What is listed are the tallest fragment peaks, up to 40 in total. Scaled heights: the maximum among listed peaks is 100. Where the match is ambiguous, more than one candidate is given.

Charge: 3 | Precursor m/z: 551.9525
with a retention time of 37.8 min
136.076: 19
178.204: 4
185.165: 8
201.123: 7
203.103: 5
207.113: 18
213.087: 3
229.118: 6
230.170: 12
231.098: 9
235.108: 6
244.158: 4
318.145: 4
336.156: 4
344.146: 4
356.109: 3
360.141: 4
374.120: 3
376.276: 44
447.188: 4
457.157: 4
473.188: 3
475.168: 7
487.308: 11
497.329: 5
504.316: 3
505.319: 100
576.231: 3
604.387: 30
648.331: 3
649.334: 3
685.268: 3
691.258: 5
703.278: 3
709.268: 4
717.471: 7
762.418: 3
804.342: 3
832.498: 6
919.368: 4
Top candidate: AYTEEDLDLVEK(tmt) 99%
Modified residues: a TMT 6/10/11-plex tag on K12
Chemical formula: C70[13C]4H117N14[15N]O27
Precursor error: +0.5 ppm
Intensity explained: 90%
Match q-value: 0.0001
From protein: C-1-tetrahydrofolate synthase, cytoplasmic (Mthfd1, Q922D8)
Protein positions: 722-733
Precursor neutral mass: 1652.836 Da
Assignments: 136.076 [immonium Y], 201.123 [internal-DL-CO], 203.103 [internal-TE-CO], 207.113 [a2], 213.087 [internal-TE-H2O], 229.118 [internal-DL], 230.170 [whole tag], 231.098 [internal-TE], 235.108 [b2], 244.158 [y2-H2O^2], 318.145 [b3-H2O], 336.156 [b3], 344.146 [internal-DLD], 356.109 [internal-EED-H2O], 360.141 [internal-TEE], 374.120 [internal-EED], 376.276 [y1], 447.188 [b4-H2O], 473.188 [internal-EDLD], 475.168 [internal-TEED], 487.308 [y2-H2O], 505.319 [y2], 576.231 [b5-H2O], 604.387 [y3], 691.258 [b6-H2O], 709.268 [b6], 717.471 [y4], 804.342 [b7-H2O], 832.498 [y5], 919.368 [b8-H2O]

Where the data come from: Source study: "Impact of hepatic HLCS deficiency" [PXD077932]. Organism(s): Mus musculus. Experimental condition: run type: fraction series; material: liver; genotype: Hlcs floxed; time: 24 h fasted; tmt mix: eGFP-injected control and iCre-injected Hlcs liver knockout; fraction: 1. Enzymatic digestion was performed using trypsin. Spectra were acquired by HCD fragmentation; the instrument was Orbitrap Fusion Lumos.